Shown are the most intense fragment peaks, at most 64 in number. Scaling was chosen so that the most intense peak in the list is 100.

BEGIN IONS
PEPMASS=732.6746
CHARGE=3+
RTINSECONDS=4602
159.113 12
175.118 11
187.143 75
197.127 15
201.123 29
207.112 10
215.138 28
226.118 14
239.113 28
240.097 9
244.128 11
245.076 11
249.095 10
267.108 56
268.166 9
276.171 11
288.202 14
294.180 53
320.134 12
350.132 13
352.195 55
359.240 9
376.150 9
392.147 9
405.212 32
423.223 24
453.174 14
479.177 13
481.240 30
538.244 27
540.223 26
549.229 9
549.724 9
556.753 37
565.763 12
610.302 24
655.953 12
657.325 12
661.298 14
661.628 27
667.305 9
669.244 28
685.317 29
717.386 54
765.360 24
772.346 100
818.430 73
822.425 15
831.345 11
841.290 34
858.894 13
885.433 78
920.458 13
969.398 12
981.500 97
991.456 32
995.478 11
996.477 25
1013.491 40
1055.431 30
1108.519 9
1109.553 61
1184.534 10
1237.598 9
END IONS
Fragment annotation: 187.143 a2, 197.127 b2-H2O, 201.123 IS internal, 215.138 b2, 239.113 HE-CO internal, 244.128 DK internal, 245.076 DE internal, 249.095 HE-H2O internal, 267.108 HE internal, 276.171 y2-H2O, 294.180 y2, 350.132 SFD internal, 352.195 b3, 392.147 FDE internal, 405.212 y3-H2O, 423.223 y3, 453.174 HEAD internal, 479.177 SFDE internal, 481.240 b4, 538.244 y4, 657.325 y11++, 661.298 y17+++, 661.628 y17+++ isotope, 667.305 b6, 685.317 y5, 765.360 y13++, 772.346 y6, 885.433 y7, 991.456 y17++, 995.478 y8-H2O, 996.477 y8-NH3, 1013.491 y8, 1055.431 b10
Peptide candidates: {"TIHEADTDGDKQISFDEFK": "99%"}
Modifications: none; Chemical formula: C95H142N24O36; Bonds covered: 13 of 18; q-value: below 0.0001; Source protein: Sulfhydryl light chain (MEDL_14103, A0A8S3R2S6); Protein positions: 154-172; Organism: Mytilus edulis; Measured neutral mass: 2195.002 Da; Order taken from the database: T1-I2, A5-D6, T7-D8, G9-D10, F18-K19

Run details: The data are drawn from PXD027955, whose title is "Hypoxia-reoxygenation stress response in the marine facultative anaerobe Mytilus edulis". The sample comes from Mytilus edulis. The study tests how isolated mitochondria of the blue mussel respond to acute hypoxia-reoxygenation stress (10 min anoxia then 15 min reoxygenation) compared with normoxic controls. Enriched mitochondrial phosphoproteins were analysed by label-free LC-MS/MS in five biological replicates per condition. Experimental condition: material: digestive gland mitochondria; extract: phosphoprotein enrichment; treatment: hypoxia-reoxygenation (10 min anoxia, 15 min reoxygenation). The proteins had been digested by trypsin. Tandem mass spectra were obtained on Q Exactive.